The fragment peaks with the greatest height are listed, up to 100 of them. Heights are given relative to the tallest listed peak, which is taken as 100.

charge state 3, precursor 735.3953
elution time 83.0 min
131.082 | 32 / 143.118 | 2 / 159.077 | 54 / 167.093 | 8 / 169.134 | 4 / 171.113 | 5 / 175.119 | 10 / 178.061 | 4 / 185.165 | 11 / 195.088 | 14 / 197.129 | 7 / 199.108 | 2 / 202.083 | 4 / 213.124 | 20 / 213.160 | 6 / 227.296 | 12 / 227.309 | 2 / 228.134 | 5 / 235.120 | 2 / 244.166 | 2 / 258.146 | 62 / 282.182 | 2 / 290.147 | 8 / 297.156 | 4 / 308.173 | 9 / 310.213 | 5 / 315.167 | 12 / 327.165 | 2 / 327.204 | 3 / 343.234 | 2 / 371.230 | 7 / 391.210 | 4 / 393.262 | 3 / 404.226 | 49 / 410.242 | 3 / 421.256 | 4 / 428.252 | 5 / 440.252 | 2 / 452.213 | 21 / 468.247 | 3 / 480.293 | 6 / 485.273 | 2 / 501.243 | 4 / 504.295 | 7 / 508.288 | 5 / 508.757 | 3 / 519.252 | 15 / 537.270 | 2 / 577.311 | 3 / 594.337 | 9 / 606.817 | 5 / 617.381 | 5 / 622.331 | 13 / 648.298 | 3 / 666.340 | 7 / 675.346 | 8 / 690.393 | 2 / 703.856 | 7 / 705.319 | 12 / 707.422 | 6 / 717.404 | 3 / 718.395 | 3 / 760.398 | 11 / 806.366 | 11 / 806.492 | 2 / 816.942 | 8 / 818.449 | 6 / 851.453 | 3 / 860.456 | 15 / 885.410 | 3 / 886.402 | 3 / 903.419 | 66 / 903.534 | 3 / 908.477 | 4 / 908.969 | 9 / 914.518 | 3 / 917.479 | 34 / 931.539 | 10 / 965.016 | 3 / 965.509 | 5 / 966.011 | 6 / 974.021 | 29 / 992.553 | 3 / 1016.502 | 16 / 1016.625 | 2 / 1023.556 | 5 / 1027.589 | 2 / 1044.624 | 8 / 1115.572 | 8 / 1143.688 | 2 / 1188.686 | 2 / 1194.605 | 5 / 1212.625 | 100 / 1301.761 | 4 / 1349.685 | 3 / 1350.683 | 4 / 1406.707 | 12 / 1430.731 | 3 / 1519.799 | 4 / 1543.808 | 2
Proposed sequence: SAVLNSLIGHPVLPTGEN(deam)GATR [almost certain]
PTMs: deamidation on N18
Share of listed intensity explained: 82%
Backbone bonds with an ion: 19 of 21
Order not fixed by the main ion series: S1-A2, G19-A20
What each peak is: 131.082 a2 | 143.118 internal-AV-CO | 159.077 b2 | 167.093 internal-GH-CO | 169.134 internal-PV-CO | 171.113 internal-AV | 175.119 y1 | 185.165 internal-VL-CO | 195.088 internal-GH | 197.129 internal-PV | 199.108 internal-PT | 202.083 internal-NS | 213.160 internal-VL | 228.134 internal-LN | 235.120 internal-HP | 258.146 b3 | 297.156 internal-LNS-H2O | 308.173 internal-IGH | 310.213 internal-PVL | 315.167 internal-LNS | 327.204 internal-VLN | 343.234 a4 | 371.230 b4 | 391.210 internal-GHPV | 404.226 y4 | 421.256 internal-LIGH | 428.252 internal-LNSL | 452.213 y9(2+) | 468.247 b5-NH3 | 485.273 b5 | 501.243 y5-H2O | 508.757 y10(2+) | 519.252 y5 | 606.817 y12(2+) | 648.298 y6 | 666.340 y13-H2O(2+) | 675.346 y13(2+) | 703.856 y14(2+) | 705.319 y7 | 760.398 y15(2+) | 806.366 y8 | 816.942 y16(2+) | 851.453 y17-H2O(2+) | 860.456 y17(2+) | 885.410 y9-H2O | 903.419 y9 | 908.477 y18-H2O(2+) | 908.969 y18-NH3(2+) | 917.479 y18(2+) | 965.016 b20(2+) | 965.509 y19-NH3(2+) | 966.011 y19-NH3(2+) isotope | 974.021 y19(2+) | 992.553 b10 | 1016.502 y10 | 1023.556 y20(2+) | 1115.572 y11 | 1188.686 b12 | 1194.605 y12-H2O | 1212.625 y12 | 1301.761 b13 | 1349.685 y13 | 1350.683 y13 isotope | 1406.707 y14 | 1519.799 y15

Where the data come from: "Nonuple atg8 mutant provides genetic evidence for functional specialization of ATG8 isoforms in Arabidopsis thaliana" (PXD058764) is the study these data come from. Sampled organism(s): Arabidopsis thaliana. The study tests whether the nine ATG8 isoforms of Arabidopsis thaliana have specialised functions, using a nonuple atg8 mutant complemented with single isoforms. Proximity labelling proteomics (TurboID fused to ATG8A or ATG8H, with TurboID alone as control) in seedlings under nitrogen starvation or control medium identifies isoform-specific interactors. Sample conditions: strain: Col-0; material: seedlings, 7-day-old; extract: streptavidin pull-down of biotinylated proteins, on-bead trypsin digest. Protease for the digest: trypsin. Instrument used: Orbitrap Exploris 480. Fragmentation used: HCD.